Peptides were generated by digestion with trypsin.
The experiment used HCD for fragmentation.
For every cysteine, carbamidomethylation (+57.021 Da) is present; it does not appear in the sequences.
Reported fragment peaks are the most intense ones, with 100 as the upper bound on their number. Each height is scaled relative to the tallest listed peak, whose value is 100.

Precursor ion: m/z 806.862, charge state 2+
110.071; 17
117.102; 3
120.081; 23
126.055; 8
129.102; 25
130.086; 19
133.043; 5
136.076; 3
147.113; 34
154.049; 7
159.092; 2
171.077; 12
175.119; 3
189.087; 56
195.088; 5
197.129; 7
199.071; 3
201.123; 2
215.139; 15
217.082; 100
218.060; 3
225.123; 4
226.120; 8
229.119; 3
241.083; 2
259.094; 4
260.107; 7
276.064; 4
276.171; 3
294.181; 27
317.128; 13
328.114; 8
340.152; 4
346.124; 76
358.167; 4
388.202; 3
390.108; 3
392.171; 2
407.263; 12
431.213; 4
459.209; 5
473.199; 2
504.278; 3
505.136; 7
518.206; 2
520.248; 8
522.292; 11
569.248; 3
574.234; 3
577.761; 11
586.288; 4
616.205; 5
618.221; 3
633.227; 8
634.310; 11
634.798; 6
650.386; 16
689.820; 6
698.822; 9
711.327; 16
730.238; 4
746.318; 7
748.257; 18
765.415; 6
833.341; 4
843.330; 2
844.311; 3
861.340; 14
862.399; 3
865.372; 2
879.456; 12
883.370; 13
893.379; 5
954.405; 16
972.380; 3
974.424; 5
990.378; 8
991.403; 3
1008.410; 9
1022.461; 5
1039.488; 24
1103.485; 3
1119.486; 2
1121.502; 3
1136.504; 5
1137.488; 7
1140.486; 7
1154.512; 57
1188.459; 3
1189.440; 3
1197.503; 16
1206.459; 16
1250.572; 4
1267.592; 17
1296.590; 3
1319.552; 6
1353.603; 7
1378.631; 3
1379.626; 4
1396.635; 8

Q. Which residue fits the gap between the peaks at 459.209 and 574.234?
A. Peak-to-peak difference 115.025; matches aspartate (D), residue mass 115.027.

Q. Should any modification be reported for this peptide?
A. No, none to report.

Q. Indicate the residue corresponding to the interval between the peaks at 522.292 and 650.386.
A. A gap of 128.094 fits lysine (K), residue mass 128.095.

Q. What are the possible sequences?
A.
#1 SEEIDCNDKDLFK, confident

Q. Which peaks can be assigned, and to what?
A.
  120.08 imm. F
  129.10 y(1)-H2O
  130.09 y(1)-NH3
  133.04 imm. C(cam)
  147.11 y(1)
  189.09 a(2)
  199.07 b(2)-H2O
  201.12 int ID-CO
  217.08 b(2)
  229.12 int ID
  241.08 int EE-H2O
  259.09 int EE
  276.06 int DC
  276.17 y(2)-H2O
  294.18 y(2)
  328.11 b(3)-H2O
  346.12 b(3)
  390.11 int DCN
  407.26 y(3)
  431.21 a(4)
  459.21 b(4)
  473.20 int NDKD
  504.28 y(4)-H2O
  505.14 int DCND
  518.21 int CNDK
  520.25 y(8)^2+
  522.29 y(4)
  569.25 y(9)-NH3^2+
  574.23 b(5)
  577.76 y(9)^2+
  650.39 y(5)
  689.82 y(11)-H2O^2+
  698.82 y(11)^2+
  765.42 y(6)
  879.46 y(7)
  1022.46 y(8)-NH3
  1039.49 y(8)
  1136.50 y(9)-H2O
  1137.49 y(9)-NH3
  1154.51 y(9)
  1189.44 b(10)-NH3
  1206.46 b(10)
  1250.57 y(10)-NH3
  1267.59 y(10)
  1319.55 b(11)
  1378.63 y(11)-H2O
  1379.63 y(11)-H2O iso1
  1396.64 y(11)

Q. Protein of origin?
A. Kininogen-1 (KNG1, P01042), residues 23 to 35.

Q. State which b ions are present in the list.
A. b2, b3, b4, b5, b10 and b11.

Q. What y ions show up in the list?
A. y1, y2, y3, y4, y5, y6, y7, y8, y9, y10 and y11.

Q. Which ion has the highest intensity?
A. The ion b(2) gives the peak at m/z 217.082; it corresponds to the first 2 residues (SE), charge 1+.